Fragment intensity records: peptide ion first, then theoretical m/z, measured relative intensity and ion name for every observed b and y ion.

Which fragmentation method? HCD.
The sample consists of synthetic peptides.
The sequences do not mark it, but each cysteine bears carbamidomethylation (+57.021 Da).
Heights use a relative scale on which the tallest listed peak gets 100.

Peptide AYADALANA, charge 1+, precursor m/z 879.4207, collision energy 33
808.384;11 y8
790.373;8 b8
676.330;16 b7
605.293;51 b6
492.209;100 b5
421.172;91 b4
306.145;31 b3
275.135;16 y3
235.108;50 b2
204.098;18 y2

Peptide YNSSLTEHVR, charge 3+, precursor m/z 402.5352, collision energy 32
928.485;4 y8
841.453;19 y7
754.421;26 y6
641.337;100 y5
540.289;40 y4
521.767;1 y9^2
464.746;7 y8^2
421.230;8 y7^2
411.246;46 y3
377.714;11 y6^2
321.172;19 y5^2
278.114;10 b2
274.187;19 y2
270.648;2 y4^2
206.127;9 y3^2
175.119;28 y1

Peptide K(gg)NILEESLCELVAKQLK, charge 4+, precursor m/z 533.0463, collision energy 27
1088.613;4 y9
841.441;6 b6
830.453;25 y14^2
799.540;5 y7
773.911;100 y13^2
712.399;18 b5
709.390;60 y12^2
686.456;7 y6
644.868;58 y11^2
629.680;6 y16^3
601.352;31 y10^2
587.388;9 y5
583.356;25 b4
553.971;4 y14^3
544.810;47 y9^2
516.350;3 y4
516.276;2 y13^3
473.262;2 y12^3
470.272;89 b3
464.795;9 y8^2
430.248;4 y11^3
421.224;2 b6^2
401.237;4 y10^3
400.274;2 y7^2
388.255;3 y3
363.543;2 y9^3
357.188;17 b2
292.182;5 b4^2
260.197;3 y2
147.113;4 y1

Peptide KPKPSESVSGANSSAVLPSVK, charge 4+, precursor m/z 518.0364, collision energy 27
1068.568;4 b11
997.531;2 b10
940.510;3 b9
887.520;7 y9
853.478;5 b8
820.436;2 b17^2
800.488;26 y8
763.894;16 b16^2
754.409;3 b7
714.360;30 b15^2
713.456;79 y7
678.841;15 b14^2
667.377;2 b6
642.419;98 y6
635.325;22 b13^2
591.809;57 b12^2
543.350;73 y5
534.788;50 b11^2
499.269;21 b10^2
470.759;6 b9^2
430.266;100 y4
427.243;11 b8^2
423.886;13 b13^3
400.747;2 y8^2
394.875;4 b12^3
377.708;2 b7^2
357.231;3 y7^2
356.861;3 b11^3
354.250;2 b3
333.213;3 y3
321.713;5 y6^2
272.179;7 y5^2
246.181;2 y2
226.155;9 b2
215.637;4 y4^2
147.113;6 y1

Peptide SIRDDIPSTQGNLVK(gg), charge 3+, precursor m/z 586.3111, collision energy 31
1284.618;2 b12
1113.553;2 b10
1057.564;4 y9
985.495;4 b9
960.511;4 y8
884.447;8 b8
873.479;4 y7
797.415;7 b7
772.431;3 y6
748.889;1 b14^2
700.362;100 b6
699.355;16 b13^2
644.373;10 y5
642.813;5 b12^2
587.278;54 b5
557.280;2 b10^2
529.285;6 y9^2
493.251;1 b9^2
473.308;4 y3
472.251;4 b4
442.727;1 b8^2
399.211;7 b7^2
360.224;26 y2
357.224;1 b3
294.143;3 b5^2
261.156;87 y1
201.123;2 b2

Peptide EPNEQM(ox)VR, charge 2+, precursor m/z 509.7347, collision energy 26
792.367;28 y6
678.324;27 y5
549.281;100 y4
445.213;23 y7^2
421.223;82 y3
396.687;53 y6^2
274.187;61 y2
175.119;57 y1

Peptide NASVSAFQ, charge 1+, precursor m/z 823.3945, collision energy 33
530.257;15 b6
459.220;16 b5
452.214;13 y4
294.145;100 y2
273.119;35 b3
186.087;68 b2
147.076;53 y1

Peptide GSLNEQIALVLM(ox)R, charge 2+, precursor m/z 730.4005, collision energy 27
1202.656;11 y10
1138.647;4 b11
1088.613;18 y9
1025.563;5 b10
959.571;35 y8
926.494;5 b9
831.512;48 y7
813.410;5 b8
742.373;11 b7
718.428;100 y6
658.374;3 y11^2
647.391;35 y5
629.289;8 b6
601.832;3 y10^2
534.307;41 y4
501.230;14 b5
435.238;49 y3
372.188;6 b4
322.154;14 y2
258.145;4 b3
175.119;7 y1
145.061;1 b2

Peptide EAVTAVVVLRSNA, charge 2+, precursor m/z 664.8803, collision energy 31
1128.674;9 y11
1038.631;5 b10
1029.605;57 y10
928.557;46 y9
857.520;70 y8
758.452;100 y7
670.377;8 b7
659.383;56 y6
571.309;14 b6
560.315;27 y5
472.240;27 b5
447.231;22 y4
401.203;11 b4
300.155;21 b3
291.130;4 y3
204.098;2 y2
201.087;48 b2

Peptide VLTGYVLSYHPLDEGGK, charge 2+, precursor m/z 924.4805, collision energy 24
1635.801;7 y15
1587.805;6 b14
1534.754;5 y14
1477.732;6 y13
1458.763;10 b13
1343.736;6 b12
1314.669;33 y12
1215.600;66 y11
1133.599;35 b10
1102.516;64 y10
1015.484;29 y9
996.540;8 b9
874.946;16 y16^2
852.421;49 y8
833.477;7 b8
818.404;100 y15^2
767.880;27 y14^2
746.445;17 b7
739.370;9 y13^2
715.362;71 y7
657.838;8 y12^2
633.361;33 b6
618.309;3 y6
608.304;2 y11^2
534.292;26 b5
505.225;10 y5
390.198;27 y4
371.229;3 b4
314.207;7 b3
261.156;12 y3
213.160;11 b2
204.134;4 y2
147.113;3 y1